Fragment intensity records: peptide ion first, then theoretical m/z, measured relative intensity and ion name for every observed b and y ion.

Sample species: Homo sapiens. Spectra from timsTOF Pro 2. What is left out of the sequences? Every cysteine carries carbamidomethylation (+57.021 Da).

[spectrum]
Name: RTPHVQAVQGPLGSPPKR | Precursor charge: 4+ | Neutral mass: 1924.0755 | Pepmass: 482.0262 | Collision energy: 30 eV
peak m/z интенсивность отнесение
1 360.201 484 b6^2
2 395.720 938 b7^2
3 400.267 522 y3
4 445.254 999 b8^2
5 492.268 277 b4
6 497.319 215 y4
7 509.283 292 b9^2
8 537.794 361 b10^2
9 584.352 423 y5
10 591.336 192 b5
11 641.373 353 y6
12 790.432 599 b7
13 889.500 77 b8
14 908.531 200 y9

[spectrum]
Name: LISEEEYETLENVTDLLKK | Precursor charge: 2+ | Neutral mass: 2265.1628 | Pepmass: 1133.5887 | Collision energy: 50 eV
peak m/z интенсивность отнесение
1 616.403 480 y5
2 816.519 400 y7
3 864.399 999 b7
4 930.562 440 y8
5 1059.604 440 y9

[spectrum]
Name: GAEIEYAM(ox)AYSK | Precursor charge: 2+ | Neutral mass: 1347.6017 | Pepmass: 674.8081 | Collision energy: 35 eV
peak m/z интенсивность отнесение
1 234.145 435 y2
2 258.108 333 b3
3 371.193 387 b4
4 397.208 442 y3
5 468.245 204 y4
6 500.235 517 b5
7 615.281 503 y5
8 686.318 999 y6
9 849.381 489 y7
10 952.408 75 b9
11 978.424 714 y8
12 1091.508 190 y9
13 1220.550 68 y10

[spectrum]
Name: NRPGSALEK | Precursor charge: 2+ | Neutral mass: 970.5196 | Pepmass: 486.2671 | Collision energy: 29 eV
peak m/z интенсивность отнесение
1 271.151 171 b2
2 389.239 138 y3
3 460.277 85 y4
4 512.258 85 b5
5 547.309 66 y5
6 583.295 999 b6
7 604.330 250 y6
8 696.379 302 b7
9 701.383 565 y7
10 825.421 250 b8

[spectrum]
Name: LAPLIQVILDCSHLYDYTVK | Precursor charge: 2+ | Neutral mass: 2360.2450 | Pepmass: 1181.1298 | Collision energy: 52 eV
peak m/z интенсивность отнесение
1 347.229 887 y3
2 395.265 175 b4
3 508.349 137 b5
4 510.292 612 y4
5 735.476 462 b7
6 848.560 475 b8
7 1125.557 999 y9
8 1400.615 325 y11
9 1513.699 512 y12

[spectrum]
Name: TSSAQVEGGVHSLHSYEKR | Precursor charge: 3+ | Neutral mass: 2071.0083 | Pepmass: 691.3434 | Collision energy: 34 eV
peak m/z интенсивность отнесение
1 475.215 313 b5
2 595.320 111 y4
3 628.331 394 y10^2
4 749.873 999 y13^2
5 799.408 686 y14^2
6 819.411 404 y6
7 898.956 212 y16^2
8 942.472 454 y17^2
9 1019.527 555 y8

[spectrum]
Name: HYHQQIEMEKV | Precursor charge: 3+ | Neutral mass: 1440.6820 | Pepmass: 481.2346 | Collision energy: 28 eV
peak m/z интенсивность отнесение
1 347.656 787 b5^2
2 375.224 437 y3
3 404.198 999 b6^2
4 438.188 350 b3
5 566.247 125 b4
6 694.306 524 b5
7 807.390 400 b6
8 936.432 137 b7
9 1004.508 150 y8

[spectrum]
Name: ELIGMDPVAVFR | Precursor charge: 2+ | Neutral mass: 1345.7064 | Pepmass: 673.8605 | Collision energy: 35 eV
peak m/z интенсивность отнесение
1 243.134 760 b2
2 322.187 388 y2
3 356.218 611 b3
4 413.239 581 b4
5 421.256 611 y3
6 492.293 209 y4
7 591.361 537 y5
8 688.414 999 y6
9 803.441 895 y7
10 934.482 358 y8
11 991.503 745 y9
12 1104.587 895 y10

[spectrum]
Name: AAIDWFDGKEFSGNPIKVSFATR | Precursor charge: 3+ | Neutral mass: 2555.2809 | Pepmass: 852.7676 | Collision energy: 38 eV
peak m/z интенсивность отнесение
1 581.304 384 y5
2 595.338 666 y11^2
3 680.373 577 y6
4 1000.515 577 y18^2
5 1004.484 141 b9
6 1018.604 397 y9
7 1151.069 999 y20^2
8 1423.769 371 y13

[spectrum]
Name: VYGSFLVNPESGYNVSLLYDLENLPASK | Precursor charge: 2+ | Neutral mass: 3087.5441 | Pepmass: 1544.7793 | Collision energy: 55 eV
peak m/z интенсивность отнесение
1 402.235 796 y4
2 515.319 145 y5
3 629.362 999 y6
4 667.345 550 b6
5 766.413 159 b7
6 871.488 362 y8
7 880.456 159 b8
8 986.515 825 y9
9 1193.584 739 b11
10 1250.605 145 b12
11 1262.663 536 y11
12 1375.747 159 y12
13 1462.779 217 y13
14 1626.780 145 b15

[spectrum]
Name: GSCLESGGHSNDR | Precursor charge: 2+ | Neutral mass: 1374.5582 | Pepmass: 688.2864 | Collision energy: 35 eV
peak m/z интенсивность отнесение
1 305.091 229 b3
2 418.175 688 b4
3 491.221 999 y4
4 628.280 901 y5
5 685.301 639 y6
6 742.323 197 y7
7 829.355 639 y8
8 885.352 720 b9
9 958.397 688 y9
10 1071.481 606 y10

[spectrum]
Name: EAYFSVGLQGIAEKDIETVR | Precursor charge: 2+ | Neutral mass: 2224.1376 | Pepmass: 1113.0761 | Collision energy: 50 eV
peak m/z интенсивность отнесение
1 364.150 250 b3
2 375.235 400 y3
3 511.219 475 b4
4 598.251 287 b5
5 617.362 724 y5
6 697.319 275 b6
7 732.389 162 y6
8 754.341 125 b7
9 860.484 312 y7
10 867.425 287 b8
11 989.526 999 y8
12 1060.563 362 y9
13 1173.647 300 y10
14 1230.669 774 y11
15 1236.626 262 b12
16 1358.727 262 y12
17 1471.812 150 y13
18 1528.833 774 y14
19 1608.790 562 b15

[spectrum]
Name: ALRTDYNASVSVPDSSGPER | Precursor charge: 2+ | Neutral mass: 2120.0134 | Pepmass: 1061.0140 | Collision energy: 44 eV
peak m/z интенсивность отнесение
1 458.236 281 y4
2 557.304 561 b5
3 632.300 999 y6
4 1287.618 112 y13
5 1401.660 168 y14
6 1489.728 123 b14
7 1564.724 314 y15

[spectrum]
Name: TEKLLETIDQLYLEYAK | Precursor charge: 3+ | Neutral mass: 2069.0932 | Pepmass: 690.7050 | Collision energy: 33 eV
peak m/z интенсивность отнесение
1 472.277 147 b4
2 510.256 881 y4
3 585.361 455 b5
4 623.340 514 y5
5 714.403 558 b6
6 786.403 176 y6
7 815.451 602 b7
8 899.487 162 y7
9 1027.546 999 y8
10 1142.573 911 y9
11 1255.657 323 y10
12 1284.705 147 b11